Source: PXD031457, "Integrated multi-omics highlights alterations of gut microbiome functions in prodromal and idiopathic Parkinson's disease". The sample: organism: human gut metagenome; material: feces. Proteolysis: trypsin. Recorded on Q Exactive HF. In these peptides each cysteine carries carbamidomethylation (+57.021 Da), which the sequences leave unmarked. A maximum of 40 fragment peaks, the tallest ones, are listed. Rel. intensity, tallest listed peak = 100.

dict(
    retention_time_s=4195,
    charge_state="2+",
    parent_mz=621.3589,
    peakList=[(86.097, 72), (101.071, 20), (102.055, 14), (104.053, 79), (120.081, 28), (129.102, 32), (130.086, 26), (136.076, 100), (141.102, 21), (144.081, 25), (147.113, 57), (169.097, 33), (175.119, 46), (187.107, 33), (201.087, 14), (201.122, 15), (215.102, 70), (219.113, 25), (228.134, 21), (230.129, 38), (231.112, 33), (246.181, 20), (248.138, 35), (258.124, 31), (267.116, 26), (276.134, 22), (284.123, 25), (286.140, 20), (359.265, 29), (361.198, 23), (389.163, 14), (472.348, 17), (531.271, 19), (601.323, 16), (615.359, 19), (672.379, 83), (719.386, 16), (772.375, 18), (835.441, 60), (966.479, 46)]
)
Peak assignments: 147.11: y1, 246.18: y2, 359.27: y3, 472.35: y4, 215.10: b2, 286.14: b3, 129.10: y1-H2O, 130.09: y1-NH3, 187.11: a2, 86.10: immonium L/I, 101.07: immonium Q, 102.06: immonium E
Possible identities: {"VDAEQNLILVK": 0.99}
Elemental formula: C55H96N14O18 | Calculated mass: 1240.7027 Da | Error: +0.4 ppm | Intensity explained: 31% | Residues whose order the peaks leave open: V1-D2, E4-L7